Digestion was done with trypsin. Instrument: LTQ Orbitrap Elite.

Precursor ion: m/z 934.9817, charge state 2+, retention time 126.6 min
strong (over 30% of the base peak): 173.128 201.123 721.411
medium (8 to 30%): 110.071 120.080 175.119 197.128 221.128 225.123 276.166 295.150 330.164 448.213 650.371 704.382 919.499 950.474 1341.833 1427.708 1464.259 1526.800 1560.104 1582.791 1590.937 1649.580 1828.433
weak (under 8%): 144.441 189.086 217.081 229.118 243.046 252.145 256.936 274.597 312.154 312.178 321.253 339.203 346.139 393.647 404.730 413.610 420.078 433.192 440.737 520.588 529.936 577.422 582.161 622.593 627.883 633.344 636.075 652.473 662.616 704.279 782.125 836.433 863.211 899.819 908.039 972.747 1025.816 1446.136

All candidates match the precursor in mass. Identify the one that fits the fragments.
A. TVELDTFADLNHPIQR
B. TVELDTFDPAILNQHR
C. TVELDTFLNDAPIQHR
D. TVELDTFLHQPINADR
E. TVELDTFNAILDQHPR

C, TVELDTFLNDAPIQHR. Matched b and y ions stand at 4 for A, 4 for B, 8 for C, 4 for D and 3 for E.

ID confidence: 0.99
Fragment annotation:
* 173.128 = a2
* 721.411 = y6
* 201.123 = b2
* 175.119 = y1
* 330.164 = b3
* 120.080 = imm(F)
* 650.371 = y5
* 950.474 = y8
* 110.071 = imm(H)
* 295.150 = y2-NH3
* 704.382 = y6-NH3
* 836.433 = y7
* 229.118 = VE internal
* 217.081 = DT internal
* 633.344 = y5-NH3
* 339.203 = PIQ internal
* 312.178 = y2
* 312.154 = b3-H2O
* 189.086 = DT-CO internal